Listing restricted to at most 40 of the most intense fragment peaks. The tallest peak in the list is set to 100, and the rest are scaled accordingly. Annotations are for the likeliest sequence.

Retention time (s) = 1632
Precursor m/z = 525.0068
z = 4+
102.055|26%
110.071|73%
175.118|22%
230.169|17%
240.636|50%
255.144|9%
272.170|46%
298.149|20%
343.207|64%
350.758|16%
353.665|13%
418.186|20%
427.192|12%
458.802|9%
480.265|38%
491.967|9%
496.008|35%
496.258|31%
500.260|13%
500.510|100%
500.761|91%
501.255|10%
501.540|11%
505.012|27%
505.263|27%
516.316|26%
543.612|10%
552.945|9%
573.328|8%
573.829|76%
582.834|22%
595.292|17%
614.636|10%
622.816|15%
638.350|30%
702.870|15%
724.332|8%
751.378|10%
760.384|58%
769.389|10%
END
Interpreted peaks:
ion	m/z
y(1)	175.12
y(2)	272.17
y(3)	343.21
y(4)	480.27
y(4)^2	240.64
y(5)	595.29
y(5)^2	298.15
y(6)	724.33
y(7)^2	427.19
b(2)^2	350.76
b(6)^2	622.82
y(2)-NH3	255.14
y(6)-H2O^2	353.67
y(7)-H2O^2	418.19
b(4)-H3PO4^2	458.80
b(5)-H3PO4^2	516.32
b(6)-H3PO4^2	573.83
b(7)-H3PO4^2	638.35
b(8)-H3PO4^2	702.87
b(9)-H3PO4^2	760.38
precursor-H3PO4^4	500.51
E immonium	102.06
H immonium	110.07
intact tag	230.17
precursor-H3PO4^4 isotope	500.76
Match: [+229.1629]-LK[+229.1629]FS[+79.9663]DDEEDHAPR (near certain, 99%)
Modified residues: a TMT 6/10/11-plex tag on the N-terminus, a TMT 6/10/11-plex tag on K2 and phosphorylation on S4
Theoretical neutral mass: 2095.9981 Da
Error: -0.0 ppm
Matched intensity: 78%
Bonds covered: 8 of 12
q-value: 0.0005
Protein: Protein PRRC2B isoform X1 (prrc2b, A0A8M2BJD6)
Residues: 417-429
Organism: Danio rerio

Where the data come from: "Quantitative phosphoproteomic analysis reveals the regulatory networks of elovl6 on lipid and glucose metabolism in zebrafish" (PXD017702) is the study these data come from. The origin of the sample is Danio rerio. Conditions of this sample: material: liver; extract: IMAC phosphopeptide enrichment; tmt mix: wild type and elovl6 knockout livers. The proteins had been digested by trypsin. Setup: Q Exactive Plus, HCD.